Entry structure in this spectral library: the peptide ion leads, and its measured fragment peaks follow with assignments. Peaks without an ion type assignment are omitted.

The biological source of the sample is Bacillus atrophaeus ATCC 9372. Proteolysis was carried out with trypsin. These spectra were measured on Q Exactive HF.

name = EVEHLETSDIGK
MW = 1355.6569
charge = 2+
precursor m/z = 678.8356
m/z,abundance,Annotation
110.072,52.5,immonium H
129.102,41.9,y1-18
130.085,26.0,y1-17
147.113,29.7,y1
201.123,36.4,a2
204.134,100.0,y2
229.118,16.5,b2
317.217,67.5,y3
477.207,21.4,b4-18
495.217,25.3,b4
500.258,53.5,y9^2
608.303,31.3,b5
620.324,20.3,y6
669.829,64.3,p-18^2
670.324,73.7,p-17^2
749.362,47.7,y7
862.448,72.3,y8
999.497,23.1,y9
1022.436,40.6,b9-18
1040.461,33.4,b9
Estimated probability: 99%

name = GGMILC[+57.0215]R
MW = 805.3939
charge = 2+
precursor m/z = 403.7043
m/z,abundance,Annotation
86.097,36.9,immonium L/I
87.056,6.0,a2
104.053,100.0,immonium M
115.050,4.6,b2
161.073,1.3,int GM-28
175.119,17.2,y1
189.070,1.5,int GM
217.137,14.8,int MI-28
218.095,2.3,a3
245.132,2.2,int MI
246.090,20.5,b3
274.121,1.5,int LC[+57.0215]
281.162,3.0,y4^2
318.123,7.1,y2-17
331.179,4.3,a4
335.148,20.3,y2
359.174,2.3,b4
431.209,4.0,y3-17
448.232,78.3,y3
561.317,40.9,y4
692.356,3.3,y5
Estimated probability: 99%

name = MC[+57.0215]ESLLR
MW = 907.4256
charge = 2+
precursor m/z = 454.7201
m/z,abundance,Annotation
86.097,20.2,immonium L/I
102.055,2.1,immonium E
104.053,100.0,immonium M
133.043,8.7,immonium C(cam)
158.092,2.0,y1-17
175.118,23.0,y1
262.083,4.6,int C[+57.0215]E-28
264.083,8.6,a2
271.175,5.0,y2-17
288.202,7.4,y2
290.078,6.7,int C[+57.0215]E
292.078,18.3,b2
377.112,2.0,int C[+57.0215]ES
380.192,7.0,y6-18^2
384.258,2.0,y3-17
389.197,10.1,y6^2
401.287,6.6,y3
488.318,39.6,y4
599.349,9.6,y5-18
617.361,71.5,y5
760.365,2.3,y6-17
777.392,34.1,y6
Estimated probability: 99%